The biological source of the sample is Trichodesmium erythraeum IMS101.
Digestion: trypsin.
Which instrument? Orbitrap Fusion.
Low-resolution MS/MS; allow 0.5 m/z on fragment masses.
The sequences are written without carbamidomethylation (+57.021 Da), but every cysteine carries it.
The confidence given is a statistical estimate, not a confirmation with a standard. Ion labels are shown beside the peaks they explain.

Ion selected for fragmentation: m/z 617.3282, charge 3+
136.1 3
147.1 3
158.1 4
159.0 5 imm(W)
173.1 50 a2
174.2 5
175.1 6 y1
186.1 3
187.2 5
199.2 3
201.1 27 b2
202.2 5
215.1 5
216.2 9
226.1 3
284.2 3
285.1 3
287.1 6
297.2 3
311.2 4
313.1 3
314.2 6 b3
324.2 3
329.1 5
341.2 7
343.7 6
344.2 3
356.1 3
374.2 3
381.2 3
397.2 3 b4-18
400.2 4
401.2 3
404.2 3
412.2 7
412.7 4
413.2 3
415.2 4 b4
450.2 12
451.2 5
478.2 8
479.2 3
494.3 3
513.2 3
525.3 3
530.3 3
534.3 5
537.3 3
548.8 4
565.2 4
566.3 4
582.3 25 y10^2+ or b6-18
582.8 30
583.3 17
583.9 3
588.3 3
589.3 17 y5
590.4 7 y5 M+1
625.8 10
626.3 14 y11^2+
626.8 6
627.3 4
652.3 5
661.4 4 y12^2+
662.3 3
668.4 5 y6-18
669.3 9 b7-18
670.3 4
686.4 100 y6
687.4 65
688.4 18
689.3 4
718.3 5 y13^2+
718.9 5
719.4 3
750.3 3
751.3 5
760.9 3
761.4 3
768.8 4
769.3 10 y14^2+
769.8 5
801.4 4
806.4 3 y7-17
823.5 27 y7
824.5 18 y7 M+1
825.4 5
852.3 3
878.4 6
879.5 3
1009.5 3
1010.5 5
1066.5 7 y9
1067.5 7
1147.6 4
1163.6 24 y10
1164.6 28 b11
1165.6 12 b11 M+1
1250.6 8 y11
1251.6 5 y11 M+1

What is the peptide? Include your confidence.
1. SLLTNASPGWHPPFGLR (prob. 0.99)

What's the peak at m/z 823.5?
For m/z 823.5, the assignment is y7: the last 7 residues (HPPFGLR), charge 1+.

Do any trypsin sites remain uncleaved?
None present.

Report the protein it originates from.
Protein splicing site (Tery_0425, Q119D9), residues 1767 to 1783.

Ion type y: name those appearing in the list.
y1, y5, y6, y7, y9, y10, y11, y12, y13 and y14.